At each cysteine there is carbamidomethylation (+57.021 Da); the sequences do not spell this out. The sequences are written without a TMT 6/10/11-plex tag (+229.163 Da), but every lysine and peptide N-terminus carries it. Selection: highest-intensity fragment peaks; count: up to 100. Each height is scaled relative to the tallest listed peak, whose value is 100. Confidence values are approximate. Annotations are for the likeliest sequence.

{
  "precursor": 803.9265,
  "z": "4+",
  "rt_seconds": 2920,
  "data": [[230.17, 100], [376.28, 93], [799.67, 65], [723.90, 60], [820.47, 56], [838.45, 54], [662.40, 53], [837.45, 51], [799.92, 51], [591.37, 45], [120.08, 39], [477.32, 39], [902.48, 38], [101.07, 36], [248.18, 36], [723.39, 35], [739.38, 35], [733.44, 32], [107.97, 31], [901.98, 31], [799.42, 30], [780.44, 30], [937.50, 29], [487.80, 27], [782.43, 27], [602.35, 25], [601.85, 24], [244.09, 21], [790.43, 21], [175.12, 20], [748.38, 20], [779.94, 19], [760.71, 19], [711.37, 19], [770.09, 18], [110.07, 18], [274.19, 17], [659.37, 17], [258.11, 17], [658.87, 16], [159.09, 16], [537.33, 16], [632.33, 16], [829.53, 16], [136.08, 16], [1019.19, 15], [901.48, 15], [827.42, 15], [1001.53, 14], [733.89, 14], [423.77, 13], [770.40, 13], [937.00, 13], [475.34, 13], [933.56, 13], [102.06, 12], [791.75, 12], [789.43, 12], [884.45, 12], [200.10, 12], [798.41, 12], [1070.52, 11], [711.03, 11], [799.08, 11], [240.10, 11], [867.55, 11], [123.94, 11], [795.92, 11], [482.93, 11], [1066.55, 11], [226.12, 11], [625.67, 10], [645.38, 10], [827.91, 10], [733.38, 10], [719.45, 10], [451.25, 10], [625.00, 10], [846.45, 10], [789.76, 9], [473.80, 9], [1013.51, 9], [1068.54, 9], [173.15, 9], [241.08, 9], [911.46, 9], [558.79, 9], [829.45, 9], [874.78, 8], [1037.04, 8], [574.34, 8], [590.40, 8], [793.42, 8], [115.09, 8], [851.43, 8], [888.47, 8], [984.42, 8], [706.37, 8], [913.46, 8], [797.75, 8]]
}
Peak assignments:
230.17  intact tag
376.28  y1
799.67  prec-NH3 4+
723.90  b8 2+ isotope
820.47  y6
662.40  y4
837.45  b10 2+
799.92  prec-NH3 4+ isotope
591.37  y3
477.32  y2
902.48  b11 2+ 2nd isotope
101.07  immonium Q
723.39  b8 2+
733.44  y5
901.98  b11 2+ isotope
799.42  prec-H2O 4+
780.44  b9 2+ isotope
937.50  b12 2+ isotope
487.80  b4 2+
602.35  b6 2+ isotope
601.85  b6 2+
779.94  b9 2+
659.37  b7 2+ isotope
658.87  b7 2+
537.33  b5 2+
901.48  b11 2+
423.77  b3 2+
770.40  y12 2+
937.00  b12 2+
933.56  y7
102.06  immonium E
884.45  y14 2+
1070.52  y17 2+
645.38  y4-NH3
827.91  y13 2+
574.34  y3-NH3
706.37  y11 2+
Possible identities:
1) KMQQVENELDQAQEQLSAANTK, carrying a sodium ion in place of a proton (+21.982 Da) at an undetermined site	0.90
Source protein: Tropomyosin (A4URH3) | Measured neutral mass: 3211.677 Da

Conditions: The sample was sourced from Eriocheir sinensis. Androgenic glands ground in liquid nitrogen, sonicated in lysis buffer, proteins digested; peptides likely fractionated and analysed by LC-MS/MS on a Q Exactive HF. Sample details: material: androgenic gland. The protease used was trypsin. Fragmentation by HCD; spectra measured on Q Exactive HF.